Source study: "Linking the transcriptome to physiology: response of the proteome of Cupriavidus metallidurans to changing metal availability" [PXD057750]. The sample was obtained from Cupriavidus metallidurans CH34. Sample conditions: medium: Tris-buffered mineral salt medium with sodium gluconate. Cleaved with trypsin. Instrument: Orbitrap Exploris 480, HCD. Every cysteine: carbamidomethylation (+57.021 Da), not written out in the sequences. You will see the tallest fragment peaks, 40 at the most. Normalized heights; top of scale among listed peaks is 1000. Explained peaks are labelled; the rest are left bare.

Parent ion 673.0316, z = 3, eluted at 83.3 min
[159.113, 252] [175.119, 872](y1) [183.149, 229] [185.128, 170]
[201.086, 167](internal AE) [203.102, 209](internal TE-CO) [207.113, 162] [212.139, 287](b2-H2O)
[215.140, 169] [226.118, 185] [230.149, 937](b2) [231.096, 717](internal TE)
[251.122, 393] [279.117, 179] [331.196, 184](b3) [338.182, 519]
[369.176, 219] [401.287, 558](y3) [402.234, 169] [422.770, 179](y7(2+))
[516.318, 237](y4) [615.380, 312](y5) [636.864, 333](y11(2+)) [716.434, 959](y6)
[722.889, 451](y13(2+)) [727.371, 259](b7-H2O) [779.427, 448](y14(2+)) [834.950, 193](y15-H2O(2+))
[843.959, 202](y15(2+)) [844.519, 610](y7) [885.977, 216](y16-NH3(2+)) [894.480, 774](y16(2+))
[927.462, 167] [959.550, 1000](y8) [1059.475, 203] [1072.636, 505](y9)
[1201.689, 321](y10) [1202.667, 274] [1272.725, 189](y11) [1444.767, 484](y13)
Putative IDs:
1) TKTEIGDAEIDKTVDILR	0.99
PTMs: none
Calculated mass: 2016.0739 Da
Precursor mass error: -0.5 ppm
Species: Cupriavidus metallidurans
Precursor neutral mass: 2016.073 Da